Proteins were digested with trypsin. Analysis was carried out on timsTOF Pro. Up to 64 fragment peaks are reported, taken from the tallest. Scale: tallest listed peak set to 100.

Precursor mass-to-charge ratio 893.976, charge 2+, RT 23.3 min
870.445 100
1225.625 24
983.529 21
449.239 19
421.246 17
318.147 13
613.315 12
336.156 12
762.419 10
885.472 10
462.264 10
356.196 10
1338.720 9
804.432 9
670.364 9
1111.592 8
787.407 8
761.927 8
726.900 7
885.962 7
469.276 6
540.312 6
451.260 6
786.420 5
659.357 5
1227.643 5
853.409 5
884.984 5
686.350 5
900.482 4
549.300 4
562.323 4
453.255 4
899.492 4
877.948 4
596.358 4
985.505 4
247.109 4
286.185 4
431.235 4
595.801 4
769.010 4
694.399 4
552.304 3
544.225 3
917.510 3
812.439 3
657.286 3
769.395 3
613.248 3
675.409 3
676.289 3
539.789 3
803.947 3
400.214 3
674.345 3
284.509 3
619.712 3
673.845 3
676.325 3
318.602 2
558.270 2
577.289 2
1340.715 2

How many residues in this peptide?
The peptide is 16 residues long.

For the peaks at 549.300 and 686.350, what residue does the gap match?
The match is histidine (H): gap 137.050, residue mass 137.059.

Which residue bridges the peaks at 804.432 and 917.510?
Gap 113.078: leucine or isoleucine (L/I), residue mass 113.084.

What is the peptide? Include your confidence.
YTAILNQIPSHSTSVR, probability 0.99

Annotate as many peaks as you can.
ion	m/z
y8+	870.445
y11+	1225.625
y9+	983.529
b4+	449.239
a4+	421.246
b3-H2O+	318.147
y11++	613.315
b3+	336.156
precursor-NH3++	885.472
y4+	462.264
internal LNQ	356.196
y12+	1338.720
b7+	804.432
y10+	1111.592
b7-NH3+	787.407
y14++	761.927
internal ILNQ	469.276
b7-H2O+	786.420
y8-NH3+	853.409
precursor-H2O++	884.984
y6+	686.350
b8-NH3+	900.482
y5+	549.300
b5+	562.323
b8-H2O+	899.492
b2-H2O+	247.109
b4-H2O+	431.235
b8+	917.510
y15++	812.439
y15-NH3++	803.947

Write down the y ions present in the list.
y4, y5, y6, y8, y9, y10, y11, y12, y14 and y15.

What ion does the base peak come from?
The ion at m/z 870.445 is y8+, corresponding to the last 8 residues (PSHSTSVR), charge 1+.